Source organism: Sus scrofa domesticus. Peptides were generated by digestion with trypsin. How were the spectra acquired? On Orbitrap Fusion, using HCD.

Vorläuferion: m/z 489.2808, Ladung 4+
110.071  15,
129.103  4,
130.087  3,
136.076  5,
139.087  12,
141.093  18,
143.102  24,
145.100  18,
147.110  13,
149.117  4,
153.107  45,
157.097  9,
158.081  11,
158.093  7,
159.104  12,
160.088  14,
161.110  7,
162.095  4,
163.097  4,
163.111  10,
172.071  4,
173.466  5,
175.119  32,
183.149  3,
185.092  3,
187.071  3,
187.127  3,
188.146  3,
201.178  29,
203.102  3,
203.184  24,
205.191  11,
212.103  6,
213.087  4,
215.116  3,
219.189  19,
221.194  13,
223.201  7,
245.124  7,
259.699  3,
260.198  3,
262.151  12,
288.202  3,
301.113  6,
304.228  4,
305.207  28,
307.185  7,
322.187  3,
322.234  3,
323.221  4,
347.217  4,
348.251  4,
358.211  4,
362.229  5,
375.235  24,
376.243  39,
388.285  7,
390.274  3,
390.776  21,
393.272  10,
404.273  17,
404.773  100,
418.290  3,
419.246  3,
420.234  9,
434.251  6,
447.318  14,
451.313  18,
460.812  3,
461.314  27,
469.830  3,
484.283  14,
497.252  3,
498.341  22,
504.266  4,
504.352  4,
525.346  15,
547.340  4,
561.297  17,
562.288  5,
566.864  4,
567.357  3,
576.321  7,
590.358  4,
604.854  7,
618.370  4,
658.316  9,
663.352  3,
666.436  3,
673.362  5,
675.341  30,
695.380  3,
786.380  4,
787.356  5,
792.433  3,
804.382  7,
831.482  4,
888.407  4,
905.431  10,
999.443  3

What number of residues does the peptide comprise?
It contains 12 residues.

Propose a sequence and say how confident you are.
{"[iTRAQ8plex]-AK[iTRAQ8plex]LQTENGELSR": 0.99}

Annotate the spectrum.
158.09 [y1-NH3+] | 175.12 [y1+] | 245.12 [y2-NH3+] | 262.15 [y2+] | 301.11 [int(ENG)] | 348.25 [a1+] | 358.21 [y3-NH3+] | 375.24 [y3+] | 376.24 [b1+] | 404.77 [b2++] | 461.31 [b3++] | 525.35 [b4++] | 561.30 [y5+] | 566.86 [b5-H2O++] | 567.36 [b5-NH3++] | 658.32 [y6-NH3+] | 675.34 [y6+] | 786.38 [y7-H2O+] | 787.36 [y7-NH3+] | 804.38 [y7+] | 888.41 [y8-NH3+] | 905.43 [y8+]

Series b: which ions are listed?
b1, b2, b3 and b4.

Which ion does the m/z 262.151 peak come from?
Peak m/z 262.151 -> y2+: the last 2 residues (SR), charge 1+.